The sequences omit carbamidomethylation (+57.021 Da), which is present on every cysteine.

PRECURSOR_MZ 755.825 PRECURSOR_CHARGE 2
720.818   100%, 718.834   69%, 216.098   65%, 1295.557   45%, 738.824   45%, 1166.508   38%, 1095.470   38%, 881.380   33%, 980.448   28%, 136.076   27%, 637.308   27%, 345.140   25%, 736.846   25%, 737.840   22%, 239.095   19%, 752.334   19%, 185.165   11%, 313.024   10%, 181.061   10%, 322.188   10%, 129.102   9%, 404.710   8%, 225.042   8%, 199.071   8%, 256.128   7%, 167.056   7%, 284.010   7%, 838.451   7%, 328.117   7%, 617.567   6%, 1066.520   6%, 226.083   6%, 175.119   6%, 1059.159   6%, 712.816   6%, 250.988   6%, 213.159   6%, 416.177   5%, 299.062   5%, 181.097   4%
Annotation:
y1	175.119
b2-NH3	199.071
b2	216.098
y2	322.188
b3-NH3	328.117
b3	345.140
b4	416.177
y4	637.308
y5	752.334
y6	881.380
y7	980.448
y8	1095.470
y9	1166.508
y10	1295.557
What it could be:
1. SQEADVQ(+0.98)DWEFR: firm
Elemental formula: C65H91N17O25 | Protein match: 182 kDa tankyrase-1-binding protein (TNKS1BP1, Q9C0C2) | Protein positions: 836-847 | Taxon: Homo sapiens | Measured neutral mass: 1509.635 Da | Order not shown by the fragments: S1-Q2, W9-E10

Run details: The sample was sourced from Homo sapiens. The proteins were cleaved with trypsin. Which fragmentation method? HCD.